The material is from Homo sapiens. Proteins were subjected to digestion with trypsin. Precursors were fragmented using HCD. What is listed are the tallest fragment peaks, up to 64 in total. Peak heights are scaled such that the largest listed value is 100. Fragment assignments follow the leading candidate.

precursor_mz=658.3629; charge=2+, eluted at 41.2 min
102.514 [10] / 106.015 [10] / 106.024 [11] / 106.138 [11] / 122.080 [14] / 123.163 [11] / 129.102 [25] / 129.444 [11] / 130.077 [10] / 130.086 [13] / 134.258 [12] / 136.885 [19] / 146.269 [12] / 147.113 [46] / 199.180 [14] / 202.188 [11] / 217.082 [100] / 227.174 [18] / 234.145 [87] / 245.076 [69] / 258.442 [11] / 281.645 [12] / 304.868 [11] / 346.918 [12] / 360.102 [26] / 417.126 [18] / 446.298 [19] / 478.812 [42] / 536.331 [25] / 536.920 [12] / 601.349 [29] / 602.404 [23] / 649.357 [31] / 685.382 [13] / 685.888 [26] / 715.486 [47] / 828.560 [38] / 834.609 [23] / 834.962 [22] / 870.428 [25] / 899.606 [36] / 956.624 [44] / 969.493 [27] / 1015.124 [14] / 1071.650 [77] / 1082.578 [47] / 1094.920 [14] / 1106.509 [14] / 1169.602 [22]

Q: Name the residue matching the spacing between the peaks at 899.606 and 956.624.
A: The match is glycine (G): gap 57.018, residue mass 57.021.

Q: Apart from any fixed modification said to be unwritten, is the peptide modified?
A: Yes. Reportable: deamidation on N3.

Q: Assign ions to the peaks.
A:
a2: 217.082
y2: 234.145
y10: 1071.650
b2: 245.076
y6: 715.486
b10: 1082.578
y1: 147.113
y9: 956.624
y9²⁺: 478.812
y7: 828.560
y8: 899.606
p-H2O²⁺: 649.357
b9: 969.493
b3: 360.102
y10²⁺: 536.331
y1-H2O: 129.102
b8: 870.428
y5: 602.404
b11: 1169.602
y4: 446.298
int LI: 227.174
b4: 417.126
int LI-CO: 199.180
y1-NH3: 130.086

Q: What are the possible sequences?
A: DEN(deam)GALIRVISK [secure]